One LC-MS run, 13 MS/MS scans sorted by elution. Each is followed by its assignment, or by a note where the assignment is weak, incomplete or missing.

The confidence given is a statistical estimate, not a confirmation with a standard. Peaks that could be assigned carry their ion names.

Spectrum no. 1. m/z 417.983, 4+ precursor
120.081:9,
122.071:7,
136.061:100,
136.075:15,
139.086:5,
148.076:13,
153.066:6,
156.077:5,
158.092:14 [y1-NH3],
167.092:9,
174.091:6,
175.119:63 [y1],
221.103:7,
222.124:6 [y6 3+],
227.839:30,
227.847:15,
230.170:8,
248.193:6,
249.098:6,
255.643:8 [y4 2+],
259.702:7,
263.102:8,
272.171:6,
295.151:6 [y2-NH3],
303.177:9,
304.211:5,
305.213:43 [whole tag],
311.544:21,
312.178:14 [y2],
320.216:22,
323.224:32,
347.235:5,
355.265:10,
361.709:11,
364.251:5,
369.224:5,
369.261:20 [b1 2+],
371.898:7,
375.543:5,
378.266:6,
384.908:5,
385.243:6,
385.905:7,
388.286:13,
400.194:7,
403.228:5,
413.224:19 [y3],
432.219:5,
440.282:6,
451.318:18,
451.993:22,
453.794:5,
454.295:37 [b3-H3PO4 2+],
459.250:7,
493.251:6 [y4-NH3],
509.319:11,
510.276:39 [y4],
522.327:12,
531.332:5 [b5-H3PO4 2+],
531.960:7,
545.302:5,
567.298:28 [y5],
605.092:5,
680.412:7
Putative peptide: [TMTpro]-K[TMTpro]TS[Phospho]PGPTHR
Match probability: 90%
Other contenders: [TMTpro]-K[TMTpro]T[Phospho]SPGPTHR 5%
The fragments leave the site open.
Formula: C57[13C]14H120N17[15N]4O22P
Protein: KN motif and ankyrin repeat domain-containing protein 1 (KANK1, Q14678)
Location: 1340-1348
Precursor neutral mass: 1667.903 Da

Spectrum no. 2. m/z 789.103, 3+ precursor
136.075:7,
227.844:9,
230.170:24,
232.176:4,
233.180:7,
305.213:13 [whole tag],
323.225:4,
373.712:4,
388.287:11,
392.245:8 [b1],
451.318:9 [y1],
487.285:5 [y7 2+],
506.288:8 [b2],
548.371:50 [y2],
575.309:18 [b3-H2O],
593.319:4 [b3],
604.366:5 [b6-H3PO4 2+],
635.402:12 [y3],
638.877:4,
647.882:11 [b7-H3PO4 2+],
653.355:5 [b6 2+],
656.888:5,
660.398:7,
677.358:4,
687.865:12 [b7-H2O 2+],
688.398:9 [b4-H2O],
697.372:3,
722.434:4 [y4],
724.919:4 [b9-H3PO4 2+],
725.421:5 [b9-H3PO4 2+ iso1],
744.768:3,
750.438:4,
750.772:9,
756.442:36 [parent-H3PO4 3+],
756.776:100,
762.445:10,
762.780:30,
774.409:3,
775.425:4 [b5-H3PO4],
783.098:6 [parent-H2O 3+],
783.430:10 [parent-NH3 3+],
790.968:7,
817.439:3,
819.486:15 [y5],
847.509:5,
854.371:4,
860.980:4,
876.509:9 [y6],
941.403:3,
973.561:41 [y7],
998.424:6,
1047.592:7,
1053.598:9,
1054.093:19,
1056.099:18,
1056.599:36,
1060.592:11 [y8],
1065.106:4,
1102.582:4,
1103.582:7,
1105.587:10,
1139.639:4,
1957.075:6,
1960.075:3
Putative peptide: [TMTpro]-SNSIS[Phospho]K[TMTpro]SPGPSSPK[TMTpro]
Match probability: 70%
Other contenders: [TMTpro]-SNS[Phospho]ISK[TMTpro]SPGPSSPK[TMTpro] 30%
The fragments leave the site open.
Protein: LIM domain kinase 2 (LIMK2, P53671)
Location: 287-300
Precursor neutral mass: 2364.287 Da

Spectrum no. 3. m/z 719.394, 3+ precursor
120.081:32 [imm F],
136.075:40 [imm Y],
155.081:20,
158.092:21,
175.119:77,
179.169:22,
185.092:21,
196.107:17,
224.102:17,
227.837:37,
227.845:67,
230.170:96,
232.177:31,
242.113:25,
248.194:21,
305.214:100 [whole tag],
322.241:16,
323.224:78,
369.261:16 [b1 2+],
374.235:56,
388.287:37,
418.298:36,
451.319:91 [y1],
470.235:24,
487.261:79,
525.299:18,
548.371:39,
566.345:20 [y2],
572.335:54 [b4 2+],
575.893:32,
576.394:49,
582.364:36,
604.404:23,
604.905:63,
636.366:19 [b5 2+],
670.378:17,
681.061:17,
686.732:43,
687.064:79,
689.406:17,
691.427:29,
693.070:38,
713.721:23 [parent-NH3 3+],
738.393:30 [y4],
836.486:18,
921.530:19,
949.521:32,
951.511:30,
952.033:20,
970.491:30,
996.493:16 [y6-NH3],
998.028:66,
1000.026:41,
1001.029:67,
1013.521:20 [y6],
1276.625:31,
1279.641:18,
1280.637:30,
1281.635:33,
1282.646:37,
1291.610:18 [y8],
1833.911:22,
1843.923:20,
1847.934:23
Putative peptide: [TMTpro]-K[TMTpro]QYDQFGDDK[TMTpro]
Match probability: 90%
Formula: C78[13C]21H153N17[15N]6O29
Protein: DnaJ homolog subfamily B member 12 (DNAJB12, Q9NXW2)
Location: 168-177
Precursor neutral mass: 2155.160 Da

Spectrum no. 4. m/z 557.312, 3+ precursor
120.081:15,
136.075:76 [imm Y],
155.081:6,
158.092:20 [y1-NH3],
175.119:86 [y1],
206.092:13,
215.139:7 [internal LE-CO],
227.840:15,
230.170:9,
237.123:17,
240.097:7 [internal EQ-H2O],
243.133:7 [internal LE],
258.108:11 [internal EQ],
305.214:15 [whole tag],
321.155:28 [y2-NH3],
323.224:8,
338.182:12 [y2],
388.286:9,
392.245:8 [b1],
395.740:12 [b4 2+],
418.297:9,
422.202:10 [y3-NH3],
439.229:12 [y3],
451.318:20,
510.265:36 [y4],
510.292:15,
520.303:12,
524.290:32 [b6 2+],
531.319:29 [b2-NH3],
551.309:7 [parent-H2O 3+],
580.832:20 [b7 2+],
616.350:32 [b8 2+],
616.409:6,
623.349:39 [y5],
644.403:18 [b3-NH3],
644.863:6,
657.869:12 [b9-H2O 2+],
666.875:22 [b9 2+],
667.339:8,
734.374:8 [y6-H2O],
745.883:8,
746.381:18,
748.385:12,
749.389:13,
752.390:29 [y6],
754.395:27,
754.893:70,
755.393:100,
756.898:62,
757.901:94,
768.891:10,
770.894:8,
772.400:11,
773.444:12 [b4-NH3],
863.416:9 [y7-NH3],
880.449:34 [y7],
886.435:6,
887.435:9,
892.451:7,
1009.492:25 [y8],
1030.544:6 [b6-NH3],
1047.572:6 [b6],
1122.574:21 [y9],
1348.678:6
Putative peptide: [TMTpro]-SRLEQEIATYR
Match probability: 99%
Formula: C66[13C]7H121N19[15N]2O23
Protein: Keratin, type I cytoskeletal 19 (KRT19, P08727)
Location: 371-381
Precursor neutral mass: 1668.914 Da

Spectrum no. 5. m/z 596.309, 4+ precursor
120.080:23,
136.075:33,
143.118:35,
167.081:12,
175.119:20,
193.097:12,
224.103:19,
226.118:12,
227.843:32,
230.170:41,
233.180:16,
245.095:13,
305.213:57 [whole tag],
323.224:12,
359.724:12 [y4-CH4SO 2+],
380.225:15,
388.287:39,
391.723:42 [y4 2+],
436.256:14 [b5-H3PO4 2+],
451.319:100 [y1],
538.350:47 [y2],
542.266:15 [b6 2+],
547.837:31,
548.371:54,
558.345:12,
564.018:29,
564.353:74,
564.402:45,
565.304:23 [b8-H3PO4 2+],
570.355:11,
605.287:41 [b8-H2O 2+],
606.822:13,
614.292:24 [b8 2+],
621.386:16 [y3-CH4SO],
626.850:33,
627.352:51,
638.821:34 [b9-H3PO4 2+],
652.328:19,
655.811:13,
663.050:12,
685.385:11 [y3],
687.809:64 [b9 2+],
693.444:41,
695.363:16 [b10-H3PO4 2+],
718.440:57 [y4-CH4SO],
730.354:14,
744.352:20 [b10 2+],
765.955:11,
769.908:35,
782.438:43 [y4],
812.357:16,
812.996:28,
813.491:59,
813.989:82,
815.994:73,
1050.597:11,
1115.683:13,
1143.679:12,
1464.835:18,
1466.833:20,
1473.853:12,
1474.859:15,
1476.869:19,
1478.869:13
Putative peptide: [TMTpro]-RQNS[Phospho]VNSGM[Oxidation]LLPM[Oxidation]SK[TMTpro]
Match probability: 98%
Formula: C84[13C]14H171N24[15N]4O33PS2
Protein: PH domain leucine-rich repeat-containing protein phosphatase 2 (PHLPP2, Q6ZVD8)
Location: 1207-1221
Precursor neutral mass: 2381.207 Da

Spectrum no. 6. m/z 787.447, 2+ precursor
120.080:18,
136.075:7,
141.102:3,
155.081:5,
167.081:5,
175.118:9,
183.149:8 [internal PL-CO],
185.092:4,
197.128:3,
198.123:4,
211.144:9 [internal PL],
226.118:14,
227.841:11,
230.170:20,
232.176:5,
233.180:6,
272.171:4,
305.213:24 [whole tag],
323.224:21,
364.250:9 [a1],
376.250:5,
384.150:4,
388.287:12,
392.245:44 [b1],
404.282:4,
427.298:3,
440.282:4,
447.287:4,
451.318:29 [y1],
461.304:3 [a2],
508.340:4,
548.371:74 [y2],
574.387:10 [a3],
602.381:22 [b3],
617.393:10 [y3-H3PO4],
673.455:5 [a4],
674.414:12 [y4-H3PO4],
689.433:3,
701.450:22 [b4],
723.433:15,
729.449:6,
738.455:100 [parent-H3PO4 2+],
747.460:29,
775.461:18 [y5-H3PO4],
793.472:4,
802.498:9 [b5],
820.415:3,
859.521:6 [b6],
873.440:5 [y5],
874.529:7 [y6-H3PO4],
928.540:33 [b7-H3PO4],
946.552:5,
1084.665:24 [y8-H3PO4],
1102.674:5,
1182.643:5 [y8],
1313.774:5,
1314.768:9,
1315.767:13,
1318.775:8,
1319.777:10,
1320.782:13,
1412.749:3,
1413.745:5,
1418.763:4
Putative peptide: [TMTpro]-SPLVTGS[Phospho]PK[TMTpro]
Match probability: 99%
Formula: C55[13C]14H119N12[15N]4O22P
Protein: Transcriptional activator MN1 (MN1, Q10571)
Location: 1075-1083
Precursor neutral mass: 1572.879 Da

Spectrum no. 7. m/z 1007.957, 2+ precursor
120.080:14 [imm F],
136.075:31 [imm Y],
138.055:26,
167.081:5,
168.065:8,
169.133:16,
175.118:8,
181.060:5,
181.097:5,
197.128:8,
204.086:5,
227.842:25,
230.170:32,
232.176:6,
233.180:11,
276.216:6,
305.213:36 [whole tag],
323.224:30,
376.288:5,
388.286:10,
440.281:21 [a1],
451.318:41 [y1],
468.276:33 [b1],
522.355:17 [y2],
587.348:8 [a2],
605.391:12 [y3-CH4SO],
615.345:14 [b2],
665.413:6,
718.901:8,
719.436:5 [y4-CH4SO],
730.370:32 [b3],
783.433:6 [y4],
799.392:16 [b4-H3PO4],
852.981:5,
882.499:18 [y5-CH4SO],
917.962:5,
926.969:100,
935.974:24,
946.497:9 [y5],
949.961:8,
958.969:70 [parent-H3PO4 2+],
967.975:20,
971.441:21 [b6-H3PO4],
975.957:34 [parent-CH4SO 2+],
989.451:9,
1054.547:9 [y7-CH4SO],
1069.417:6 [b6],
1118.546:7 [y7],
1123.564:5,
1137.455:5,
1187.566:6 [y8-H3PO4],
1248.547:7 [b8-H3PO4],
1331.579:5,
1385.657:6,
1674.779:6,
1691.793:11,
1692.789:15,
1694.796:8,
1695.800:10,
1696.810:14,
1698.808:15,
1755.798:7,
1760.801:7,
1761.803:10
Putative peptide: [TMTpro]-YFDS[Phospho]GDYNM[Oxidation]AK[TMTpro]
Match probability: 99%
Formula: C74[13C]14H130N15[15N]4O30PS
Precursor neutral mass: 2013.899 Da

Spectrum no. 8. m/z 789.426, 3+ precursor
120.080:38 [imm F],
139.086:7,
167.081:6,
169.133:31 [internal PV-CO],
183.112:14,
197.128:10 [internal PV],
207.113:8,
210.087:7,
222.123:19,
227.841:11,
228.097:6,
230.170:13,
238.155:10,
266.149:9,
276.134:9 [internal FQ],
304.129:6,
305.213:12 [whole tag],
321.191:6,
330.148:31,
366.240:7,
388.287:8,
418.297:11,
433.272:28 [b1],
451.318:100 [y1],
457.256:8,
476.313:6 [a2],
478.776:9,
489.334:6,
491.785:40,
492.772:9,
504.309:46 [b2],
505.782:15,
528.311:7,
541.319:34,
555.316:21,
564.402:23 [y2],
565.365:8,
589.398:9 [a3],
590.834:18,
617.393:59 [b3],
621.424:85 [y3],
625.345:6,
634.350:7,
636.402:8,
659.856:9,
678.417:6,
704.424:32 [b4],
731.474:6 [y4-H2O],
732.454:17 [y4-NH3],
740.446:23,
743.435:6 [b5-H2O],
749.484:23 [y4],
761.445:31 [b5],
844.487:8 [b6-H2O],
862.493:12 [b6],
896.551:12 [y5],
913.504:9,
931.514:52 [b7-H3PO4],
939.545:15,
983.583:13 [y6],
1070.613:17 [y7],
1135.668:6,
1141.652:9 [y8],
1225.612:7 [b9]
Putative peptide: [TMTpro]-QAISGTS[Phospho]PVASSFQGIK[TMTpro]
Match probability: 98%
Formula: C89[13C]14H171N22[15N]4O34P
Protein: Breast cancer type 2 susceptibility protein (BRCA2, P51587)
Location: 486-502
Precursor neutral mass: 2365.256 Da

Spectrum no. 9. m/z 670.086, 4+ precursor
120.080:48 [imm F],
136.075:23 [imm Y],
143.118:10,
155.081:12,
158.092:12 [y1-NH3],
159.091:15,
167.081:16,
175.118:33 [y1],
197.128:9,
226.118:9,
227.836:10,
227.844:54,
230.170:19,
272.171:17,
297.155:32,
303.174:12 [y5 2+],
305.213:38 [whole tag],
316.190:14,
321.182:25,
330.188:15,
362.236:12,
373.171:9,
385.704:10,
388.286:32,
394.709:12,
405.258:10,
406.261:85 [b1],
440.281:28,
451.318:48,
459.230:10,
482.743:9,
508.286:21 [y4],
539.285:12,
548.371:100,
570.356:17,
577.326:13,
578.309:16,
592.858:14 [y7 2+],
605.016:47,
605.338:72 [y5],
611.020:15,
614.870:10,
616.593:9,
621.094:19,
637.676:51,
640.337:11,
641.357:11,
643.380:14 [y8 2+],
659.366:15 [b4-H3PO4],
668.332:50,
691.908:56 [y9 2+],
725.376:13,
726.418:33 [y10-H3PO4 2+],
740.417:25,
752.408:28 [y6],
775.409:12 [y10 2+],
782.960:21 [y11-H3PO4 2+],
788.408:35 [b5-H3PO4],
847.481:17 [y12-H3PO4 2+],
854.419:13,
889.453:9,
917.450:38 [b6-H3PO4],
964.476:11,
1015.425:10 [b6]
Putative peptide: [TMTpro]-TPSS[Phospho]EEIS[Phospho]PTK[TMTpro]FPGLYR
Match probability: 55%
Other contenders: [TMTpro]-TPS[Phospho]SEEIS[Phospho]PTK[TMTpro]FPGLYR 45%
The fragments leave the site open.
Protein: RalA-binding protein 1 (RALBP1, Q15311)
Location: 27-43
Precursor neutral mass: 2676.315 Da

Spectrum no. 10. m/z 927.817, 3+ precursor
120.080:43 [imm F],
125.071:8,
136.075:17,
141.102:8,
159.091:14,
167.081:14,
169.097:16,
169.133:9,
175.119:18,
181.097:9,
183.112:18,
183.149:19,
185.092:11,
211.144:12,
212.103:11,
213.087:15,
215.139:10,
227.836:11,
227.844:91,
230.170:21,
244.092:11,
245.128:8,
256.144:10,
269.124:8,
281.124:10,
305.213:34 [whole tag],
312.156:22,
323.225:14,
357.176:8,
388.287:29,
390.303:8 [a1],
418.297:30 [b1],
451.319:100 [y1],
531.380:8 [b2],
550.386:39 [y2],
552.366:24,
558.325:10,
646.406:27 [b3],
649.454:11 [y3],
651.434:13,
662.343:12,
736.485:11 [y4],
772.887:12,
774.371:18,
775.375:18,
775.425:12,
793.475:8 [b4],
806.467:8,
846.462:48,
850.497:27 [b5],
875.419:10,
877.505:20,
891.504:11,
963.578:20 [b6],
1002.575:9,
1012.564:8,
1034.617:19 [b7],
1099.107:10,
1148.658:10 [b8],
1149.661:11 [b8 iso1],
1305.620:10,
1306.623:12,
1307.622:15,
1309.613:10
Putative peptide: [TMTpro]-LIDFGIANQM[Oxidation]QPDT[Phospho]TSVVK[TMTpro]
Match probability: 65%
Other contenders: [TMTpro]-LIDFGIANQM[Oxidation]QPDTT[Phospho]SVVK[TMTpro] 35%
The fragments leave the site open.
Protein: Dual specificity protein kinase TTK (TTK, P33981)
Location: 662-680
Precursor neutral mass: 2780.429 Da

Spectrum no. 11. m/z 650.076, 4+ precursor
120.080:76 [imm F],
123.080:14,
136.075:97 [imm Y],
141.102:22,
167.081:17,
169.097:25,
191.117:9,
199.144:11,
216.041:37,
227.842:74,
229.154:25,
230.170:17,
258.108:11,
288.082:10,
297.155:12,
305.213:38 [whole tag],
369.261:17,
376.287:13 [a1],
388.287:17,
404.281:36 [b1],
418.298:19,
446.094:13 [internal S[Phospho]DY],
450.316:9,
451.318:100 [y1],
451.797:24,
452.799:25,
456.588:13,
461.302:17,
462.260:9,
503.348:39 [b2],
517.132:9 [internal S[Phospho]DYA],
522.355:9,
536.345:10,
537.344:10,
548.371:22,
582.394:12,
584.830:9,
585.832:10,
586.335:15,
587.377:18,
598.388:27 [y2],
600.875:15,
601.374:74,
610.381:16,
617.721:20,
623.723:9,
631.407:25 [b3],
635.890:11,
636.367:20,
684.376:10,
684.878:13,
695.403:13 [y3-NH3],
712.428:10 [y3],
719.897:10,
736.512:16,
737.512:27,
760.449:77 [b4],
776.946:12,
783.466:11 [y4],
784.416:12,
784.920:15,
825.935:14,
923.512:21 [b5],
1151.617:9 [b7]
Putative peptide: [TMTpro]-VVQEYIDAFS[Phospho]DYANFK[TMTpro]
Match probability: 75%
Other contenders: [TMTpro]-VVQEYIDAFSDY[Phospho]ANFK[TMTpro] 25%
The fragments leave the site open.
Protein: Receptor-type tyrosine-protein phosphatase alpha (PTPRA, P18433)
Location: 787-802
Precursor neutral mass: 2596.275 Da

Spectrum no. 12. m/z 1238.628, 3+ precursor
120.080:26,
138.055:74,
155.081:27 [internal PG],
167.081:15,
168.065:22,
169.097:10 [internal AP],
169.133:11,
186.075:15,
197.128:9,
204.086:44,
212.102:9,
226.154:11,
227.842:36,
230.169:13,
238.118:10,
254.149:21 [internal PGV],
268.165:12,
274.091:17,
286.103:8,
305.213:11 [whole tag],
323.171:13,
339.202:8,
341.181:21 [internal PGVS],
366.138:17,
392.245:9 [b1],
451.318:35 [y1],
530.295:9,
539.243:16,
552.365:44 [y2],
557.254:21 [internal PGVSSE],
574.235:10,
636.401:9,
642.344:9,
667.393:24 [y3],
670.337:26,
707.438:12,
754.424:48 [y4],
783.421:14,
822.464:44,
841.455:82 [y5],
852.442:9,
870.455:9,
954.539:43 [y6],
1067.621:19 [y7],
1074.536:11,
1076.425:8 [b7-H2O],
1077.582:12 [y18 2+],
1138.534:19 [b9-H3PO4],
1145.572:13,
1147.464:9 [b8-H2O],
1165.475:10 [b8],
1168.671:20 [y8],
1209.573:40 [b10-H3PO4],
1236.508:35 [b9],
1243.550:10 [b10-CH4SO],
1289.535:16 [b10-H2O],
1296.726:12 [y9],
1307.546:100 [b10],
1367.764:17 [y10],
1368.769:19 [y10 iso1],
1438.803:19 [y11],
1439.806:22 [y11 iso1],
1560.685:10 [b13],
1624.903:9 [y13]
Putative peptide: [TMTpro]-SM[Oxidation]S[Phospho]ETGTAAAPGVSSELLSVAAQTLLSSDTK[TMTpro]
Match probability: 55%
Other contenders: [TMTpro]-SM[Oxidation]SET[Phospho]GTAAAPGVSSELLSVAAQTLLSSDTK[TMTpro] 40%
The fragments leave the site open.
Protein: Protein capicua homolog (CIC, Q96RK0)
Location: 1208-1238
Precursor neutral mass: 3712.862 Da

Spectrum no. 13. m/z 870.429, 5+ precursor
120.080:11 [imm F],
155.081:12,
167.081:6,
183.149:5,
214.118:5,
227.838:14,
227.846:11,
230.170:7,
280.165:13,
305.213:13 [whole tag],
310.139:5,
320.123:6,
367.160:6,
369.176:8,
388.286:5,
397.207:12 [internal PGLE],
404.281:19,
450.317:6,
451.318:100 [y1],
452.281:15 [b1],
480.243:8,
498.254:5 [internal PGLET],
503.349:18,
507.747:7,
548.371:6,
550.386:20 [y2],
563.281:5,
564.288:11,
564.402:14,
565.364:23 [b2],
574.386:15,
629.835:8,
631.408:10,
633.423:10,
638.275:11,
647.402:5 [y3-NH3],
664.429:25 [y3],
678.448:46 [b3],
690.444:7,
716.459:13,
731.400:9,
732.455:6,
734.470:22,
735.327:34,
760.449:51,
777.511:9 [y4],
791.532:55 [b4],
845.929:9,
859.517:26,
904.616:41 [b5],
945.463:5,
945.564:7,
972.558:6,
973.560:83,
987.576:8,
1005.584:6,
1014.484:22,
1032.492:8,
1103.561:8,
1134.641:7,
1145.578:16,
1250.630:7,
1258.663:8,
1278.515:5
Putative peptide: [TMTpro]-FLLLLPGLETVEM[Oxidation]M[Oxidation]EESSGPYSDGTENS[Phospho]QLNVK[TMTpro]
Match probability: 25%
Other contenders: [TMTpro]-FLLLLPGLETVEM[Oxidation]M[Oxidation]EES[Phospho]SGPYSDGTENSQLNVK[TMTpro] 15%; [TMTpro]-FLLLLPGLETVEM[Oxidation]M[Oxidation]EESS[Phospho]GPYSDGTENSQLNVK[TMTpro] 15%; [TMTpro]-FLLLLPGLET[Phospho]VEM[Oxidation]M[Oxidation]EESSGPYSDGTENSQLNVK[TMTpro] 15%
The fragments leave the site open.
Precursor neutral mass: 4347.109 Da

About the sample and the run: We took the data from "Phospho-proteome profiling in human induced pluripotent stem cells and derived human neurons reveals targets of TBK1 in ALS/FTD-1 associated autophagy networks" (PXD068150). Species sampled: Homo sapiens. Digestion of the proteins employed trypsin. Peptides were fragmented with HCD.